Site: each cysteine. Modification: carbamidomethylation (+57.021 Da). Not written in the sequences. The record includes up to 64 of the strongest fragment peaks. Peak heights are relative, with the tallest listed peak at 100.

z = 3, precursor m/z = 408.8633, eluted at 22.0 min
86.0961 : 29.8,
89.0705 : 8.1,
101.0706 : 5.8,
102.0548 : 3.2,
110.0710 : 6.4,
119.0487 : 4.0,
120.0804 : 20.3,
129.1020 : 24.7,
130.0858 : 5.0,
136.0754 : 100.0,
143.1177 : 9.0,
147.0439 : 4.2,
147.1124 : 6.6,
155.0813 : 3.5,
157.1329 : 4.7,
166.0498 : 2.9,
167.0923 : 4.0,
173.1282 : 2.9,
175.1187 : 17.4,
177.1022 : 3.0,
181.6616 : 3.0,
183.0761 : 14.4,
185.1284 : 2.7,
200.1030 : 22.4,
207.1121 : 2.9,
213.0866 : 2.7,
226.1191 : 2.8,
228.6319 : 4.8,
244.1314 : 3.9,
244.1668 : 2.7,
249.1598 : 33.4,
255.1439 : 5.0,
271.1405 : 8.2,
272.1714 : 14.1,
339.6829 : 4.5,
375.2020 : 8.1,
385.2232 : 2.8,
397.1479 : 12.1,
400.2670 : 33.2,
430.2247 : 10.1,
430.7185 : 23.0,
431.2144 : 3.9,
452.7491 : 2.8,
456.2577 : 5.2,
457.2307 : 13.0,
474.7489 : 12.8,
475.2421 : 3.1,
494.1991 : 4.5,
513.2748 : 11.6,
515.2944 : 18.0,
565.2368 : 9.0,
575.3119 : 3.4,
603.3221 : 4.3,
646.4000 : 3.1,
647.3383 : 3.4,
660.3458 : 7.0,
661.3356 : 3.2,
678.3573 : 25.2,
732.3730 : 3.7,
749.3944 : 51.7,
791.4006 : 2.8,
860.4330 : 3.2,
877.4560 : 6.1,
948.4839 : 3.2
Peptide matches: {"HGSDPAFGPSPR": "confident"}
Modified residues: none
Molecular formula: C53H77N17O17
Mass error: -0.2 ppm
Matched intensity: 18%
Backbone bonds with an ion: 7 of 11
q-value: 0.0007
From protein: Protein FAM83H (Fam83h, Q148V8)
Residues: 520-531
Taxon: Mus musculus
Residues the ladder does not order: H1-D4, P9-S10
What each peak is:
ion	m/z
y1 +R	175.1187
y2 +P	272.1714
y4 +PS	456.2577
y4^2+	228.6319
y5 +G	513.2748
y6 +F	660.3458
b4	397.1479
b5 +P	494.1991
b6 +A	565.2368
y2-NH3	255.1439
a2	167.0923
imm(H)	110.0710
imm(F)	120.0804
Likely co-fragmented peptide: YIAQAYDKPR, 3+, precursor 408.88. Ions: y3 400.2670, y4 515.2944, y5 678.3573, y6 749.3944, y7 877.4560, y8 948.4839

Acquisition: The sample material stems from Mus musculus. The sample: material: keratinocytes; genotype: Cre-inducible TurboID-MAP3K1 transgenic. Enzyme: trypsin. The measurements used Orbitrap Eclipse as the mass spectrometer and HCD for fragmentation.